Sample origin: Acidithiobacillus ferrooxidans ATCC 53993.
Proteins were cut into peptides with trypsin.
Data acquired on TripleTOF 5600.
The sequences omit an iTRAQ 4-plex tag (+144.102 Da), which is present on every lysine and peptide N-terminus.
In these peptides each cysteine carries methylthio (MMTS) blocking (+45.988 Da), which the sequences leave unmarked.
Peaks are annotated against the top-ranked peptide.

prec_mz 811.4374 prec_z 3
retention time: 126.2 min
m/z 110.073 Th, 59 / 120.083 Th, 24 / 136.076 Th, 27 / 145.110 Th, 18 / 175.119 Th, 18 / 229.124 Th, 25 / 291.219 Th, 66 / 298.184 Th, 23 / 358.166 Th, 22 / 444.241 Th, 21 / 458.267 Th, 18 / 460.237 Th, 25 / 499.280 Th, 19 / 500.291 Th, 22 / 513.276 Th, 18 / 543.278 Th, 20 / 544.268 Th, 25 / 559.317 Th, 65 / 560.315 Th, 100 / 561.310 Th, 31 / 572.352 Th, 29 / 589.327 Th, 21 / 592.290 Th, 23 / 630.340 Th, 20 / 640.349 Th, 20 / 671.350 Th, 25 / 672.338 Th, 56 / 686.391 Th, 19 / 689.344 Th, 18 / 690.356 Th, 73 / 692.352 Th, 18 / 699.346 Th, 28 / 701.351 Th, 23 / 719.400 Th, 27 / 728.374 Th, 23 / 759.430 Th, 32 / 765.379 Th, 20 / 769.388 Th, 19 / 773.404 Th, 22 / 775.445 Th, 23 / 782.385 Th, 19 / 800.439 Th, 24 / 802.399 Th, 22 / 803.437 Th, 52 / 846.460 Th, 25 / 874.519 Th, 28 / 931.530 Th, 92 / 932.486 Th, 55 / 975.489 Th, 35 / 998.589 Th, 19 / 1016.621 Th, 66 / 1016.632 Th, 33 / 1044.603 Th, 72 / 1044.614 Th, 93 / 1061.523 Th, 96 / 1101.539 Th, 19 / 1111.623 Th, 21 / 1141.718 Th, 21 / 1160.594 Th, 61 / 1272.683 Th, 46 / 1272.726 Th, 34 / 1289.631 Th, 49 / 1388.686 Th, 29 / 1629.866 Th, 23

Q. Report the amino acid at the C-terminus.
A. Arginine, i.e. R.

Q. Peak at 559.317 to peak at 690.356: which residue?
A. The gap comes to 131.039. The residue that fits is methionine (M), residue mass 131.040.

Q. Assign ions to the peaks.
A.
mz,ion
175.119,y1
559.317,y5
690.356,y6
803.437,y7
932.486,y8
1061.523,y9
1160.594,y10
1289.631,y11
1388.686,y12
874.519,b5
931.530,b6
1044.614,b7
572.352,b8(2+)
1272.726,b9
686.391,b10(2+)
1629.866,b12
672.338,y6-H2O
1016.632,a7
145.110,tag ion

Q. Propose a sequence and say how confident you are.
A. TLKENGLVEVEEIMPISSR [99%]

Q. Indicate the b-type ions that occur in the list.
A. b5, b6, b7, b8, b9, b10 and b12.